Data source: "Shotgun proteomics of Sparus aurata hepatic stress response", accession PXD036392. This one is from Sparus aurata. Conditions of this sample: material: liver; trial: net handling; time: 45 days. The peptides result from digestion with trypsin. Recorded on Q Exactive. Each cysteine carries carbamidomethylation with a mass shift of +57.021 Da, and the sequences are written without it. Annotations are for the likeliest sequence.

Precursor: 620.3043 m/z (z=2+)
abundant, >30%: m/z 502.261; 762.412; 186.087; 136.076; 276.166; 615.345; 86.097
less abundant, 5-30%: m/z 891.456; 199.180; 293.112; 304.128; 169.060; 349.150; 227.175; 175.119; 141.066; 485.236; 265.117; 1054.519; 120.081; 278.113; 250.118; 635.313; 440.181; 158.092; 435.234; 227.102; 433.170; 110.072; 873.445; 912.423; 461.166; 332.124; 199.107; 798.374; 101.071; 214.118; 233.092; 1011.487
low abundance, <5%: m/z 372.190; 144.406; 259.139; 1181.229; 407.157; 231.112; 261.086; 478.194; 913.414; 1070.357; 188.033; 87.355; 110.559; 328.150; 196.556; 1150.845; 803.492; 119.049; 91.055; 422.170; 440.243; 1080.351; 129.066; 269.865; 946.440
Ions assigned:
- 86.097: Imm-L/I
- 120.081: Imm-F
- 136.076: Imm-Y
- 158.092: a2
- 169.060: b2-NH3
- 175.119: y1
- 186.087: b2
- 199.107: internal PE-CO
- 227.102: internal PE
- 250.118: internal NY-CO
- 259.139: y2-NH3
- 265.117: internal YE-CO
- 276.166: y2
- 278.113: internal NY
- 293.112: internal YE
- 328.150: internal PET
- 332.124: b3-NH3
- 349.150: b3
- 407.157: internal NYE
- 422.170: internal YEF-H2O
- 440.181: internal YEF
- 461.166: b4-NH3
- 478.194: b4
- 485.236: y4-NH3
- 502.261: y4
- 615.345: y5
- 762.412: y6
- 873.445: y7-H2O
- 891.456: y7
- 1054.519: y8
Candidate: ANYEFLPETR
Reliability: 99%
Also possible: n/a
Intensity explained: 74%; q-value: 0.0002; Measured neutral mass: 1238.594 Da; Residues whose order the peaks leave open: A1-N2, P7-E8